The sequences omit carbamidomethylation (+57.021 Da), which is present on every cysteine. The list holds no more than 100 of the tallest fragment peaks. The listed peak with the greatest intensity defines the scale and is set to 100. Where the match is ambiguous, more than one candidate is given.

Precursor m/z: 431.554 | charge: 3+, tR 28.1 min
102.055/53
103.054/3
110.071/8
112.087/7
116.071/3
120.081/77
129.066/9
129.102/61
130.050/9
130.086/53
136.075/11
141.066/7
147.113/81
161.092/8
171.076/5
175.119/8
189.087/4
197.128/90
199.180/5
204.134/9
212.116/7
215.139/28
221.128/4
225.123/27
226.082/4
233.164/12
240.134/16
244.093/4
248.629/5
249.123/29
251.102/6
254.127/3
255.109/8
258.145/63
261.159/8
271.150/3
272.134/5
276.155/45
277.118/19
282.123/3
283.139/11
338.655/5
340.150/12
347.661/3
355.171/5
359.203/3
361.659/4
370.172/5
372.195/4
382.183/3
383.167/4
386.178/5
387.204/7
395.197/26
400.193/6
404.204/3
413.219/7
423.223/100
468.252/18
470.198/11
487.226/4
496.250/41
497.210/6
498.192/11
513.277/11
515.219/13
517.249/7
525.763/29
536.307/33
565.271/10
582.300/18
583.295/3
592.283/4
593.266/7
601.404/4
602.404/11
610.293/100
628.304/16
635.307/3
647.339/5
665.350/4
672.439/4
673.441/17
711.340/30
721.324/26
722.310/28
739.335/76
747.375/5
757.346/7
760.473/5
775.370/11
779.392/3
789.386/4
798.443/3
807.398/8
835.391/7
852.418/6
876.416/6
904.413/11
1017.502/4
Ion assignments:
ion	m/z
y1 +K	147.11
y2 +E	276.16
y3 +F	423.22
y3^2	212.12
y4 +L	536.31
y5 +E	665.35
y6 +N	779.39
y7^2 +R	468.25
y8^2 +D	525.76
y9^2 +L	582.30
b5	628.30
b6 +E	757.35
b8 +LF	1017.50
y1-18	129.10
y1-17	130.09
y2-18	258.15
y5-18	647.34
y8-17^2	517.25
b2-18	225.12
b3-18	340.15
b4-18	496.25
b4-18^2	248.63
b4-17^2	249.12
b5-18	610.29
b6-18	739.34
b6-18^2	370.17
b7-18	852.42
a1	102.06
a2	215.14
int NE-18	226.08
int LF-28	233.16
int NE	244.09
int LF	261.16
int RN	271.15
int DR	272.13
int FE	277.12
int RNE-18	382.18
int DRN	386.18
int RNE	400.19
int RNEL	513.28
int DRNE	515.22
imm R-17	112.09
imm F	120.08
Assignment: ELDRNELFEK
Probability: 99%
Mods: none
Chemical formula: C56H89N15O20
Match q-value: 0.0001
Protein: Dynamin-like GTPase OPA1, mitochondrial (OPA1, O60313)
Protein positions: 587-596
Taxon: Homo sapiens
Order not fixed by the main ion series: none

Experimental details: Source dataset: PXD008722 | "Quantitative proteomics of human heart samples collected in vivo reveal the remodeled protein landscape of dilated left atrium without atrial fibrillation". Organism: Homo sapiens. Sample conditions: material: right atrium biopsy; clinical group: mitral valve regurgitation; fraction: 2. Peptides were produced with trypsin as the protease. For these measurements the instrument was Q Exactive and fragmentation was done by HCD.